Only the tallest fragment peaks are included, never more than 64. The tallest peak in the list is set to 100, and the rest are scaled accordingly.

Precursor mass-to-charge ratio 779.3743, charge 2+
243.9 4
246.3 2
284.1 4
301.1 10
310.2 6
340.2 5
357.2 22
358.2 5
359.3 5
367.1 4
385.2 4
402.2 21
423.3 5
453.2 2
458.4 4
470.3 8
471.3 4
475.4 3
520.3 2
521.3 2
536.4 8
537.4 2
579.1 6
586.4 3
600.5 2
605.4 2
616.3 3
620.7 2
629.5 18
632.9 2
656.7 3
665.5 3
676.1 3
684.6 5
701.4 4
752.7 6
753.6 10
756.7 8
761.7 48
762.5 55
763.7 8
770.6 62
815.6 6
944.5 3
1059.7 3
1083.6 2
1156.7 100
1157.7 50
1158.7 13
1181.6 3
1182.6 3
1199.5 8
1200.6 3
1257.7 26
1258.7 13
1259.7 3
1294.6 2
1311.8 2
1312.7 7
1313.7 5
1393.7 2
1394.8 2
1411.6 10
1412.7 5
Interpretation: D[+57.0215]QTPDENDQVIVK
Match probability: 0.50
Also possible: [+57.0215]-DQTPDENDQVIVK, 0.10; other, 0.40
Localization is not certain.
Observed mass: 1556.734 Da
Annotated peaks for the leading candidate: 246.3: y2; 284.1: b2-NH3; 301.1: b2; 359.3: y3; 385.2: b3-NH3; 402.2: b3; 458.4: y4; 586.4: y5; 629.5: y11++; 701.4: y6; 770.6: precursor-H2O++; 815.6: y7; 944.5: y8; 1059.7: y9; 1156.7: y10; 1157.7: y10 M+1; 1181.6: b10-H2O; 1199.5: b10; 1200.6: b10 M+1; 1257.7: y11; 1258.7: y11 M+1; 1294.6: b11-H2O; 1312.7: b11; 1313.7: b11 M+1; 1393.7: b12-H2O; 1411.6: b12; 1412.7: b12 M+1

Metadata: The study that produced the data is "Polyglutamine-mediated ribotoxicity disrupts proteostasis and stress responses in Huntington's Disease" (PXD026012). The study's record names Homo sapiens and Mus musculus. Sample conditions: method: CID, ion trap MS/MS peak list (MaxQuant). Digestion was done with trypsin. Expect fragment mass errors of up to 0.5 m/z.